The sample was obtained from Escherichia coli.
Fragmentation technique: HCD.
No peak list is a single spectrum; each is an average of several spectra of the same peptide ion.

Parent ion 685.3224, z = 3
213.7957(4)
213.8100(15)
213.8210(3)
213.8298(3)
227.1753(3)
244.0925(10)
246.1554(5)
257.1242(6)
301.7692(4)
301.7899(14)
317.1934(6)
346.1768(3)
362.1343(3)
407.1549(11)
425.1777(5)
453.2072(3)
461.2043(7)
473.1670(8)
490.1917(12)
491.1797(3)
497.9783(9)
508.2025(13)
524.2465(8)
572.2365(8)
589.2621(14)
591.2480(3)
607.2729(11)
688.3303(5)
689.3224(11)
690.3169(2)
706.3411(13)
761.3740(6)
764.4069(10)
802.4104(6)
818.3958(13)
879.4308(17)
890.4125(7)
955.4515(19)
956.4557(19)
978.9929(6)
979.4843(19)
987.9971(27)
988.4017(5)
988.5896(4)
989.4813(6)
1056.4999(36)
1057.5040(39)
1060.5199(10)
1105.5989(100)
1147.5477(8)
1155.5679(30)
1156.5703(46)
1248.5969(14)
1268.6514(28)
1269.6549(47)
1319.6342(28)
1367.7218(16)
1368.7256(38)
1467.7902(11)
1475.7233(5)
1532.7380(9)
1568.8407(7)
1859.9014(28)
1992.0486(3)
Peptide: QDYTVVIVT[Phospho]HNMQQAAR 85%; QDYT[Phospho]VVIVTHNMQQAAR 15%
Monoisotopic mass: 2052.9452 Da | Cleavages seen: 9 of 16 | Protein's organism: Escherichia coli
Identified fragments (top candidate):
213.7957(4) [?]
213.8100(15) [?]
213.8210(3) [?]
213.8298(3) [?]
227.1753(3) [?]
244.0925(10) [b2]
246.1554(5) [y2]
257.1242(6) [?]
301.7692(4) [?]
301.7899(14) [?]
317.1934(6) [y3]
346.1768(3) [?]
362.1343(3) [?]
407.1549(11) [b3]
425.1777(5) [?]
453.2072(3) [?]
461.2043(7) [?]
473.1670(8) [?]
490.1917(12) [b4-H2O]
491.1797(3) [b4-NH3]
497.9783(9) [?]
508.2025(13) [b4]
524.2465(8) [?]
572.2365(8) [?]
589.2621(14) [b5-H2O]
591.2480(3) [?]
607.2729(11) [b5]
688.3303(5) [b6-H2O]
689.3224(11) [?]
690.3169(2) [?]
706.3411(13) [b6]
761.3740(6) [?]
764.4069(10) [?]
802.4104(6) [?]
818.3958(13) [y7]
879.4308(17) [?]
890.4125(7) [?]
955.4515(19) [y8]
956.4557(19) [y8 isotope]
978.9929(6) [?]
979.4843(19) [?]
987.9971(27) [?]
988.4017(5) [?]
988.5896(4) [?]
989.4813(6) [?]
1056.4999(36) [?]
1057.5040(39) [?]
1060.5199(10) [?]
1105.5989(100) [?]
1147.5477(8) [?]
1155.5679(30) [?]
1156.5703(46) [?]
1248.5969(14) [?]
1268.6514(28) [?]
1269.6549(47) [?]
1319.6342(28) [?]
1367.7218(16) [?]
1368.7256(38) [?]
1467.7902(11) [?]
1475.7233(5) [?]
1532.7380(9) [?]
1568.8407(7) [?]
1859.9014(28) [?]
1992.0486(3) [?]